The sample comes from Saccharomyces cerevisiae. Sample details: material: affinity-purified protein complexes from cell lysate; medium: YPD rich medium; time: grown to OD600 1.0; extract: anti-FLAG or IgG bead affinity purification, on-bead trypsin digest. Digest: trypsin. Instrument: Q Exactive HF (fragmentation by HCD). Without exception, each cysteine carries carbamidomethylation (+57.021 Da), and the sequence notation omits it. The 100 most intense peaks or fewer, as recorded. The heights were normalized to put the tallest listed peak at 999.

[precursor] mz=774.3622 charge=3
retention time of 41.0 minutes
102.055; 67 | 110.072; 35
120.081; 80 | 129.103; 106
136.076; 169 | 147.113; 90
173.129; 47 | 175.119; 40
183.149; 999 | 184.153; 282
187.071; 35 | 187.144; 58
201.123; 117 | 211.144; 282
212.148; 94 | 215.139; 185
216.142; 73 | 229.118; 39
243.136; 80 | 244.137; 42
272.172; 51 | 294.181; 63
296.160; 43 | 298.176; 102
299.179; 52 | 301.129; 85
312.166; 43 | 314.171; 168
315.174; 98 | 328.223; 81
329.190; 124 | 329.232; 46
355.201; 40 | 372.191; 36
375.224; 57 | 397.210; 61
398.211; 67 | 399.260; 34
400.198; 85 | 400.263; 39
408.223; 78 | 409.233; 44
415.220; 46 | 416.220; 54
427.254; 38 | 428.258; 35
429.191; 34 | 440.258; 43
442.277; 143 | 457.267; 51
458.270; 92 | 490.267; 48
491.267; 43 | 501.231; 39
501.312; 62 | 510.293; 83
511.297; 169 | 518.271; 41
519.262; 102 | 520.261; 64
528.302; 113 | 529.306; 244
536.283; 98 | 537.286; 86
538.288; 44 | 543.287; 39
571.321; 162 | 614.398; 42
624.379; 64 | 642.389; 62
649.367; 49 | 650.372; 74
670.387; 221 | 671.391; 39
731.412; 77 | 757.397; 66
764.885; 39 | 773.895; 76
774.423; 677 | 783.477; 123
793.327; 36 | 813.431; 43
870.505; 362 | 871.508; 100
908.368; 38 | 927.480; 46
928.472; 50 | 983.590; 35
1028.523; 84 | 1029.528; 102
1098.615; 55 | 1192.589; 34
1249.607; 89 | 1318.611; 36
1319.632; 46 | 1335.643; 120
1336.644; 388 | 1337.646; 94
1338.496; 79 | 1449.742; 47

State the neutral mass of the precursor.
2320.065 Da, i.e. (m/z − 1.00728) × 3.

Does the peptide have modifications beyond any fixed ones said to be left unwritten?
No, there is none to report.

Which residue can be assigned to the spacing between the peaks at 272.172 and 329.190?
That is a gap of 57.018, so it matches glycine (G) (residue mass 57.021).

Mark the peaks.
{"102.06": "imm(E)", "136.08": "imm(Y)", "175.12": "y1", "272.17": "y2", "312.17": "y3-17", "329.19": "y3", "372.19": "b3", "397.21": "int. EIGP", "442.28": "y4", "501.23": "b4", "571.32": "y5", "670.39": "y6", "671.39": "y6 M+1", "764.89": "y14(2+)", "783.48": "y7", "793.33": "b6", "870.51": "y8", "871.51": "y8 M+1", "908.37": "b7", "983.59": "y9", "1098.62": "y10", "1338.50": "b11"}

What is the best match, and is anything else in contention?
NKEEYEDGEEDISLVEIGPR
Estimated probability: 0.99

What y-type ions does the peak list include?
y1, y2, y3, y4, y5, y6, y7, y8, y9, y10 and y14.